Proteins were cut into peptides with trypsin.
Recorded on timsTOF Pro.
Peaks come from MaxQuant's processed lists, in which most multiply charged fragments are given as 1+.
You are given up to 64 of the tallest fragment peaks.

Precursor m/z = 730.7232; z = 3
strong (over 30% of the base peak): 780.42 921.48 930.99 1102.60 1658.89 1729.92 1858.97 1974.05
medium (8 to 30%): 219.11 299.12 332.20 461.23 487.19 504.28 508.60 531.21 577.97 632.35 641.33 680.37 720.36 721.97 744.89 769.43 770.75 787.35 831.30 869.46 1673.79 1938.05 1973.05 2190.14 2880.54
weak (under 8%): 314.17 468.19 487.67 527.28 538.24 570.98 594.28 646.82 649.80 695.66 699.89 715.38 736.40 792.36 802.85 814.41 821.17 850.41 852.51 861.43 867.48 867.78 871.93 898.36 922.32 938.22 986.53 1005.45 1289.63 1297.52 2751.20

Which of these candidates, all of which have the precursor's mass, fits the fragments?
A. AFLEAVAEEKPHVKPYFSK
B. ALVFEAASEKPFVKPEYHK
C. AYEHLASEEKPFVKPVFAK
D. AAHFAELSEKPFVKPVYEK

Answer: A, AFLEAVAEEKPHVKPYFSK.

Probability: 0.99
Labelled peaks: b2 (219.11), int LEA (314.17), b3 (332.20), b4 (461.23), y5 (641.33), y11++ (680.37), y12++ (744.89), y6 (769.43), y13++ (780.42), y16-NH3++ (921.48), y17++ (986.53), y9 (1102.60), y14 (1658.89), y15 (1729.92), y16 (1858.97), prec (2190.14)